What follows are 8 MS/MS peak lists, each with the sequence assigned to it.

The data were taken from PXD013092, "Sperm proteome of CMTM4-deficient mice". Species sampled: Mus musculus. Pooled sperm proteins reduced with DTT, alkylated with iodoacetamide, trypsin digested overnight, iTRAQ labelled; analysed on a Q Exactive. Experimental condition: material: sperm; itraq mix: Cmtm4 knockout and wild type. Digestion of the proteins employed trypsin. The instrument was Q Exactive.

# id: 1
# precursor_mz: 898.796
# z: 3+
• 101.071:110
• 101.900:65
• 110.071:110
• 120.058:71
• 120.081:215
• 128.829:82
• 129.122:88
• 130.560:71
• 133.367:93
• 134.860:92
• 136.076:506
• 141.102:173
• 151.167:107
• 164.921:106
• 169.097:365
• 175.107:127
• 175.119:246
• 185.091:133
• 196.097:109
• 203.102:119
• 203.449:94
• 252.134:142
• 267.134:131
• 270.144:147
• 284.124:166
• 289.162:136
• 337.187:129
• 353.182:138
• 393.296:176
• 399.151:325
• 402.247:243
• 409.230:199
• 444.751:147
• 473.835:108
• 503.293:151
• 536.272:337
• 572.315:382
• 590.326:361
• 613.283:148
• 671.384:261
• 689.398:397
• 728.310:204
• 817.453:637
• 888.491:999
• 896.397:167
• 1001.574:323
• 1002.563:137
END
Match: (itraq4)-GSITSVQAIYVPADDLTDPAPATTF, 0.90
Protein match: ATP synthase F(1) complex catalytic subunit beta, mitochondrial (Atp5f1b, P56480)
Species: Mus musculus
Precursor neutral mass: 2693.366 Da
Termini: one end was not made by the enzyme
Identified fragments:
y2: 267.134
y5: 536.272
b2: 289.162
b3: 402.247
b4: 503.293
b5: 590.326
b6: 689.398
b7: 817.453
b8: 888.491
b9: 1001.574
b5-H2O: 572.315
b6-H2O: 671.384
int PA-CO: 141.102
int PA: 169.097
int TT-CO: 175.107
int TT-H2O: 185.091
int TT: 203.102
int PAT-H2O: 252.134
int PAT: 270.144
int PAD: 284.124
int PAPA: 337.187
int PADD: 399.151
int PADDLT: 613.283
imm. Q: 101.071
imm. F: 120.081
imm. Y: 136.076

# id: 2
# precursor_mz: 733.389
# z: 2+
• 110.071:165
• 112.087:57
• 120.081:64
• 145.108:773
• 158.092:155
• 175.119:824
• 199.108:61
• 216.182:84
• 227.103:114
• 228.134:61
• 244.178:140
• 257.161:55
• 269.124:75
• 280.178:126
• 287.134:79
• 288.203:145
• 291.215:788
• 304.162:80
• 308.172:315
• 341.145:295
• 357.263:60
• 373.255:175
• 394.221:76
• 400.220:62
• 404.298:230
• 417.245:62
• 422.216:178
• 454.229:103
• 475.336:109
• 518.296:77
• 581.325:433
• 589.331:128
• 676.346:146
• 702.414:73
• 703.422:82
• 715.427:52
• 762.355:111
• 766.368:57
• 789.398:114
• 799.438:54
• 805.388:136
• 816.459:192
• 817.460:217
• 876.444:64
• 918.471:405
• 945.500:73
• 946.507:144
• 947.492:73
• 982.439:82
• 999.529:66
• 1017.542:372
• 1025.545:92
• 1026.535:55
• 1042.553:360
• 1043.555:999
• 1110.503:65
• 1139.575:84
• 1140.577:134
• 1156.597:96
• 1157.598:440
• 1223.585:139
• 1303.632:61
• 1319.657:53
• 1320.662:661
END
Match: (itraq4)-YNPENLATLER as its M+2 isotope, 0.99
Protein match: Eukaryotic translation initiation factor 3 subunit K (Eif3k, Q9DBZ5)
Species: Mus musculus
Precursor neutral mass: 1464.763 Da (M+2 peak)
Identified fragments:
y1: 175.119
y2: 304.162
y3: 417.245
y4: 518.296
y5: 589.331
y6: 702.414
y7: 816.459
y8: 945.500
y9: 1042.553
y10: 1156.597
b1: 308.172
b2: 422.216
b5: 762.355
y1-NH3: 158.092
y2-NH3: 287.134
y3-NH3: 400.220
y7-NH3: 799.438
y10-NH3: 1139.575
a1: 280.178
a2: 394.221
int NPE: 341.145
int PENL: 454.229
imm. R-NH3: 112.087
cleaved tag: 145.108
y6 iso1: 703.422
y7 iso1: 817.460
y8 iso1: 946.507
y9 iso1: 1043.555
y10-NH3 iso1: 1140.577
y10 iso1: 1157.598

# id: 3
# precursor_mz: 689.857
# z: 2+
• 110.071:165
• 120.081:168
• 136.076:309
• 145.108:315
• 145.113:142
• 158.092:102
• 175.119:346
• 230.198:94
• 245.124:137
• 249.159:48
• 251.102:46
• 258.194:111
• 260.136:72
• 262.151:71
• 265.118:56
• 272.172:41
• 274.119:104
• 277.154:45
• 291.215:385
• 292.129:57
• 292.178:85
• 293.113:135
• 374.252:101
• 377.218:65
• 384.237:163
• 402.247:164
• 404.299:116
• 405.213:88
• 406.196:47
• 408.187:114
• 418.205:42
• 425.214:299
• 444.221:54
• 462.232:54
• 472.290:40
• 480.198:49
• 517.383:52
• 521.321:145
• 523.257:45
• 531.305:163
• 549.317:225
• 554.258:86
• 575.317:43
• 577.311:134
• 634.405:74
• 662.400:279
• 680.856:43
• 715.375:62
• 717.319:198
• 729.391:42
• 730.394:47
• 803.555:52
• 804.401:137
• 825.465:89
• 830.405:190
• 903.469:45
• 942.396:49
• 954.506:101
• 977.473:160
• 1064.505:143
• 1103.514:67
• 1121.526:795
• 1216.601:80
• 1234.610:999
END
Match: (itraq4)-LGSFLYEYSR, 0.99
Protein match: Albumin (ALB, P02769)
Species: Bos taurus
Precursor neutral mass: 1377.699 Da
Termini: one end was not made by the enzyme
Identified fragments:
y1: 175.119
y2: 262.151
y3: 425.214
y4: 554.258
y5: 717.319
y6: 830.405
y7: 977.473
y8: 1064.505
y9: 1121.526
b1: 258.194
b3: 402.247
b4: 549.317
b5: 662.400
b6: 825.465
b7: 954.506
y1-NH3: 158.092
y2-NH3: 245.124
y3-NH3: 408.187
y9-H2O: 1103.514
b3-H2O: 384.237
b4-H2O: 531.305
a1: 230.198
a3: 374.252
a4: 521.321
a5: 634.405
prec-H2O^2+: 680.856
int LY-CO: 249.159
int YS: 251.102
int YE-CO: 265.118
int GSF-H2O: 274.119
int LY: 277.154
int GSF: 292.129
int YE: 293.113
int GSFL: 405.213
int LYE: 406.196
imm. F: 120.081
imm. Y: 136.076
cleaved tag: 145.108

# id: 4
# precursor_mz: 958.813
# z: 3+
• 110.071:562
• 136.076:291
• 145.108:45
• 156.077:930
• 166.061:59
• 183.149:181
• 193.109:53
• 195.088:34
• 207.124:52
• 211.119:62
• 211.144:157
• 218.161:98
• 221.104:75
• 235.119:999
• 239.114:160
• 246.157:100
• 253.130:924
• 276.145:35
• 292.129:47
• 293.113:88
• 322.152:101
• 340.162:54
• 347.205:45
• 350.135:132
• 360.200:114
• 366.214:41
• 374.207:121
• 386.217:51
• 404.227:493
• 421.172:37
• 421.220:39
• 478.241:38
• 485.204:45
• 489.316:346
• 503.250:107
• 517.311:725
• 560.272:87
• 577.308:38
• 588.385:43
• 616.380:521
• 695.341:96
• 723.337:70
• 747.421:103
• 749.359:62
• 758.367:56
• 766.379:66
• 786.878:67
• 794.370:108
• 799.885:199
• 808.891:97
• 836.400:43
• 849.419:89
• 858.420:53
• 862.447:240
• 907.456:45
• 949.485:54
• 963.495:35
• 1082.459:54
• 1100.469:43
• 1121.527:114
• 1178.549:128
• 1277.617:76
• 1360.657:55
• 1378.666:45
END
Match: (itraq4)-TTGIVMDSGDGVTHTVPIYEGYALPH, 0.99
Precursor neutral mass: 2873.417 Da
Termini: one end was not made by the enzyme
Identified fragments:
y1: 156.077
y2: 253.130
y3: 366.214
b1: 246.157
b2: 347.205
b3: 404.227
b4: 517.311
b5: 616.380
b6: 747.421
b7: 862.447
b8: 949.485
b10: 1121.527
b11: 1178.549
b12: 1277.617
b13: 1378.666
b14^2+: 758.367
b15^2+: 808.891
b16^2+: 858.420
b18^2+: 963.495
y2-H2O: 235.119
b3-H2O: 386.217
b13-H2O: 1360.657
b14-H2O^2+: 749.359
b15-H2O^2+: 799.885
b16-H2O^2+: 849.419
a1: 218.161
a4: 489.316
a5: 588.385
int PI-CO: 183.149
int TH-CO: 211.119
int PI: 211.144
int TH-H2O: 221.104
int TH: 239.114
int GYA: 292.129
int YE: 293.113
int THT-H2O: 322.152
int THT: 340.162
int YEG: 350.135
int PIY: 374.207
int EGYA: 421.172
int PIYE: 503.250
int PIYEG: 560.272
int PIYEGY: 723.337
imm. H: 110.071
imm. Y: 136.076
cleaved tag: 145.108

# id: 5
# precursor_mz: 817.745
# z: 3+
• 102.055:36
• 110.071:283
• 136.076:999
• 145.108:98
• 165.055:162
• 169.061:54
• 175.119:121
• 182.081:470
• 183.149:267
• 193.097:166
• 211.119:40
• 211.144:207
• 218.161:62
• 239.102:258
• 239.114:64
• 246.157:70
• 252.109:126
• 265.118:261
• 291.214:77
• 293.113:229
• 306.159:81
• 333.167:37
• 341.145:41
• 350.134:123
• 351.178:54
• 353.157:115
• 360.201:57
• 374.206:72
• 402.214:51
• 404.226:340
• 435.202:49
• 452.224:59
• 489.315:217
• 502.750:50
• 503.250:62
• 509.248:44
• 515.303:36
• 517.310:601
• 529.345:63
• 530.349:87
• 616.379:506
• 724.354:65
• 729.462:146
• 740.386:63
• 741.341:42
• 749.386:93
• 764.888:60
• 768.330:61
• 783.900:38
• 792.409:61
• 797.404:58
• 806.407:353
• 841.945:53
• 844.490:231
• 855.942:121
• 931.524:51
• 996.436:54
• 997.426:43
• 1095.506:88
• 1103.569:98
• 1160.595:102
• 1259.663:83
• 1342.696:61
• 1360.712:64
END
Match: (itraq4)-TTGIVLDSGDGVTHNVPIYEGY, 0.99
Precursor neutral mass: 2450.213 Da
Termini: one end was not made by the enzyme
Identified fragments:
y1: 182.081
y2: 239.102
y6: 741.341
b1: 246.157
b3: 404.226
b4: 517.310
b5: 616.379
b6: 729.462
b7: 844.490
b8: 931.524
b10: 1103.569
b11: 1160.595
b12: 1259.663
b13: 1360.712
b14^2+: 749.386
b15^2+: 806.407
b16^2+: 855.942
y3-H2O: 350.134
b13-H2O: 1342.696
b14-H2O^2+: 740.386
b15-H2O^2+: 797.404
a1: 218.161
a4: 489.315
int PI-CO: 183.149
int TH-CO: 211.119
int PI: 211.144
int TH: 239.114
int HN: 252.109
int YE-CO: 265.118
int YE: 293.113
int HNV: 351.178
int THN: 353.157
int PIY: 374.206
int VTHN: 452.224
int PIYE: 503.250
imm. E: 102.055
imm. H: 110.071
imm. Y: 136.076
cleaved tag: 145.108

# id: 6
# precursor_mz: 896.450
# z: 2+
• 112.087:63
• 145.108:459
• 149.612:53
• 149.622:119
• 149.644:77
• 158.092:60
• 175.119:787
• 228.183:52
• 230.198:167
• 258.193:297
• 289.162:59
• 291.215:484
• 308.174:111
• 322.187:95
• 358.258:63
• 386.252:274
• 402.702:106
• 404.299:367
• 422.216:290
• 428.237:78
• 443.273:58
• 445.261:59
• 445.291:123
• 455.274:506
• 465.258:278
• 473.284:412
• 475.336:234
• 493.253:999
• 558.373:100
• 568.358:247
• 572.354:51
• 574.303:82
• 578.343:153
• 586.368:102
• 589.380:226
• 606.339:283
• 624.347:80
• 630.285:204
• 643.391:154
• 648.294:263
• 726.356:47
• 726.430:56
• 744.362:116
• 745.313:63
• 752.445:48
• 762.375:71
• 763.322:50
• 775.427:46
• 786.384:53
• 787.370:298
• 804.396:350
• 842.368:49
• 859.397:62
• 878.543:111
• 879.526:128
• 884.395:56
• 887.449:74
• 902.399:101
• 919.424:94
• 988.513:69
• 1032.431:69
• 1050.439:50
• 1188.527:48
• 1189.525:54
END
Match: (itraq4)-LQSIGTEN(deam)TEENRR, 0.99
Precursor neutral mass: 1790.885 Da
Identified fragments:
y1: 175.119
y3: 445.261
y4: 574.303
y6: 804.396
y7: 919.424
b1: 258.193
b2: 386.252
b3: 473.284
b4: 586.368
b5: 643.391
b8: 988.513
y1-NH3: 158.092
y3-NH3: 428.237
y6-H2O: 786.384
y6-NH3: 787.370
y7-NH3: 902.399
y10-H2O: 1188.527
b3-H2O: 455.274
b4-H2O: 568.358
b6-H2O: 726.430
a1: 230.198
a2: 358.258
a3: 445.291
a4: 558.373
prec-H2O^2+: 887.449
imm. R-NH3: 112.087
cleaved tag: 145.108
y10-H2O iso1: 1189.525

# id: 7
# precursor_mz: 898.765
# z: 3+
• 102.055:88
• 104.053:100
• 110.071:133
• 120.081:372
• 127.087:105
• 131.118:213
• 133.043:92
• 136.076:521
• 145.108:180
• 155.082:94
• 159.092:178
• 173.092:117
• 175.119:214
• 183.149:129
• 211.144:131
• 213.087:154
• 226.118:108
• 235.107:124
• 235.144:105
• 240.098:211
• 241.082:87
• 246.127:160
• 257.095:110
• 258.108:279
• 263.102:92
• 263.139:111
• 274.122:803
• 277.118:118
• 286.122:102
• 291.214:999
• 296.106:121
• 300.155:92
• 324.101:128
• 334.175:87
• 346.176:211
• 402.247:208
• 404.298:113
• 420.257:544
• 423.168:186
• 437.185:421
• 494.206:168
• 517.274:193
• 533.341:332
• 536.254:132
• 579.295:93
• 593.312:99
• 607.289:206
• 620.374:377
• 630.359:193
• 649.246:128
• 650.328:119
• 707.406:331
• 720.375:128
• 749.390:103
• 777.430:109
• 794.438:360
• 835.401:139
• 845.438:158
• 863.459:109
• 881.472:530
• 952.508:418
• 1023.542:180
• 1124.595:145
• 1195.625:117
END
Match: LC(cam)YVALDFEQEMATAASSSSLEK(itraq4), 0.99
Precursor neutral mass: 2693.273 Da
Identified fragments:
y1: 291.214
y2: 420.257
y3: 533.341
y4: 620.374
y5: 707.406
y6: 794.438
y7: 881.472
y8: 952.508
y9: 1023.542
y10: 1124.595
y11: 1195.625
b2: 274.122
b3: 437.185
b4: 536.254
b5: 607.289
b6: 720.375
b7: 835.401
y2-H2O: 402.247
y7-H2O: 863.459
a2: 246.127
a5: 579.295
int AT-H2O: 155.082
int AT: 173.092
int DF-CO: 235.107
int YV-CO: 235.144
int EQ-H2O: 240.098
int EQ: 258.108
int DF: 263.102
int YV: 263.139
int FE: 277.118
int C(cam)Y-CO: 296.106
int ALD: 300.155
int C(cam)Y: 324.101
int YVA: 334.175
int C(cam)YV: 423.168
int C(cam)YVA: 494.206
imm. E: 102.055
imm. M: 104.053
imm. F: 120.081
imm. C(cam): 133.043
imm. Y: 136.076
cleaved tag: 145.108

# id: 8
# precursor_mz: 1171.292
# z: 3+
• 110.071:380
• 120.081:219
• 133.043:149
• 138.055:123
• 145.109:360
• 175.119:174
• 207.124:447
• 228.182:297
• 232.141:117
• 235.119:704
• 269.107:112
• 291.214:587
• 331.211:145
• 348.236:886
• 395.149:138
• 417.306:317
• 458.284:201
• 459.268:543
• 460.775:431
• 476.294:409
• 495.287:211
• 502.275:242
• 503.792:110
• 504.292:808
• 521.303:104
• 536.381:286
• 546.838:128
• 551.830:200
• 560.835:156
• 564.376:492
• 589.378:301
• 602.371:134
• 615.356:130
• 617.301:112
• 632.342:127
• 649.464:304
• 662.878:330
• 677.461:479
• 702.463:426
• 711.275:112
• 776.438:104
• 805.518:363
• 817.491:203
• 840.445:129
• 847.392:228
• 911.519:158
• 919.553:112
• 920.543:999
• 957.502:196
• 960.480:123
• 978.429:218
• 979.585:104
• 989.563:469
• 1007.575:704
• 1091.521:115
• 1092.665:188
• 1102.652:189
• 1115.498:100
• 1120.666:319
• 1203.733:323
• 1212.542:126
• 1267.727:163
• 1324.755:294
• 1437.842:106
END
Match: (itraq4)-K(itraq4)FIQDSIFGLC(cam)PHMTEDNK(itraq4)DLIQGK(itraq4) as its M+1 isotope, 0.99
Protein match: Protein disulfide-isomerase A3 (Pdia3, P27773)
Species: Mus musculus
Precursor neutral mass: 3510.854 Da (M+1 peak)
Identified fragments:
y1: 291.214
y2: 348.236
y3: 476.294
y4: 589.378
y5: 702.463
y6: 817.491
y8: 1203.733
y8^2+: 602.371
y12^2+: 840.445
y14^2+: 957.502
b1: 417.306
b2: 564.376
b3: 677.461
b4: 805.518
b5: 920.543
b5^2+: 460.775
b6: 1007.575
b6^2+: 504.292
b7: 1120.666
b7^2+: 560.835
b8: 1267.727
b9: 1324.755
b9^2+: 662.878
b10: 1437.842
y2-NH3: 331.211
y3-H2O: 458.284
y3-NH3: 459.268
b6-H2O: 989.563
b6-H2O^2+: 495.287
b7-H2O: 1102.652
b7-H2O^2+: 551.830
a2: 536.381
a3: 649.464
a6: 979.585
a7: 1092.665
int PH-CO: 207.124
int PH: 235.119
int HM: 269.107
int C(cam)PH: 395.149
int DNK(itraq4): 502.275
int NK(itraq4)DL: 615.356
int DNK(itraq4)D: 617.301
int PHMTED: 711.275
imm. H: 110.071
imm. F: 120.081
imm. C(cam): 133.043
cleaved tag: 145.109